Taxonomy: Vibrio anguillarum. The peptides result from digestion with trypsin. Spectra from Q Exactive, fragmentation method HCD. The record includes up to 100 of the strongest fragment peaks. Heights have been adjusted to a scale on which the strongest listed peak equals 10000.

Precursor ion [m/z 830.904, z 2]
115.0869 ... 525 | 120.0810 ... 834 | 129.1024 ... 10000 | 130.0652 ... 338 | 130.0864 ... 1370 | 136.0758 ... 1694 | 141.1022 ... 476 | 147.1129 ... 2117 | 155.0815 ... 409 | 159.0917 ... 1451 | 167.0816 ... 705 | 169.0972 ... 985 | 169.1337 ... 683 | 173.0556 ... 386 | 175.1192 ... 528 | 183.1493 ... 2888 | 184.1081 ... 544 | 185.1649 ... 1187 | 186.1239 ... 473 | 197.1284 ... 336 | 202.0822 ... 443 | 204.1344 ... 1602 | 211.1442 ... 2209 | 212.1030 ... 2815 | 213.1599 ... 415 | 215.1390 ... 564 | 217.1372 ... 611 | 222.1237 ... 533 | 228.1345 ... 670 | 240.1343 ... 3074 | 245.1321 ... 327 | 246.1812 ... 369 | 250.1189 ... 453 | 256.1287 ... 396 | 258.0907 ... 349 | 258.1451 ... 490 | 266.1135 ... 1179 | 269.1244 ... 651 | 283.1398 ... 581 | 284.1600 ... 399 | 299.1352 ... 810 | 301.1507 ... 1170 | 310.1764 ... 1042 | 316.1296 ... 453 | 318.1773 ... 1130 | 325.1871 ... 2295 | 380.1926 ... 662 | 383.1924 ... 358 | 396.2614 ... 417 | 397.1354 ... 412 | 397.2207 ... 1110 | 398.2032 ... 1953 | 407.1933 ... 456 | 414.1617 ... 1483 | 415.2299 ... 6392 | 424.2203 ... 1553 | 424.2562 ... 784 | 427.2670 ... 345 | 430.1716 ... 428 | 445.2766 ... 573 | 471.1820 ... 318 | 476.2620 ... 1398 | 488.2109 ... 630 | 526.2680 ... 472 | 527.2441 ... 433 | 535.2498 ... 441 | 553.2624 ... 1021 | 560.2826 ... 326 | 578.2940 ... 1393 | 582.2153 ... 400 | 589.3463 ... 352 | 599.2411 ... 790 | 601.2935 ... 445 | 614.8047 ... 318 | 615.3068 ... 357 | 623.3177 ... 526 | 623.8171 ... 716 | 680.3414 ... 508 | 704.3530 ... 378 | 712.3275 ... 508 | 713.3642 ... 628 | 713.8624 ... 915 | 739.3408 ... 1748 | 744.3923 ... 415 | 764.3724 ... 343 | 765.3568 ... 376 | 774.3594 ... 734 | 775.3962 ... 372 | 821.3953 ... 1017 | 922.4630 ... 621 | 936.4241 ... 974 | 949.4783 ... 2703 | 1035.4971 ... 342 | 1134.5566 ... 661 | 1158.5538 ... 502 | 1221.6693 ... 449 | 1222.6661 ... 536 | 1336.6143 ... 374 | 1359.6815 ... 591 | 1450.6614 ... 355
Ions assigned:
147.1129  y1 +K
310.1764  y2 +Y
424.2203  y3 +N
553.2624  y4 +E
739.3408  y5 +W
949.4783  y7 +PI
1134.5566  y9 +GQ
1336.6143  y11 +SD
1450.6614  y12 +N
774.3594  y13++ +P
211.1442  b2 +LP
325.1871  b3 +N
527.2441  b5 +SD
712.3275  b7 +GQ
922.4630  b9 +PI
129.1024  y1-H2O
130.0864  y1-NH3
407.1933  y3-NH3
535.2498  y4-H2O
765.3568  y13-H2O++
183.1493  a2
283.1398  int(GQP)
299.1352  int(PNS)
397.2207  int(PIW)
414.1617  int(PNSD)
430.1716  int(WEN)
471.1820  int(PNSDG)
526.2680  int(PIWE)
599.2411  int(PNSDGQ)
136.0758  Imm-Y
159.0917  Imm-W
Candidate: LPNSDGQPIWENYK
Confidence: very strong
Other candidates: -
Mods: none | Chemical formula: C75H109N19O24 | Theoretical neutral mass: 1659.7893 Da | Matched intensity: 45% | Bonds covered: 10 of 13 | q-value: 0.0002 | Precursor neutral mass: 1659.793 Da | Order not shown by the fragments: S4-D5, G6-Q7, P8-I9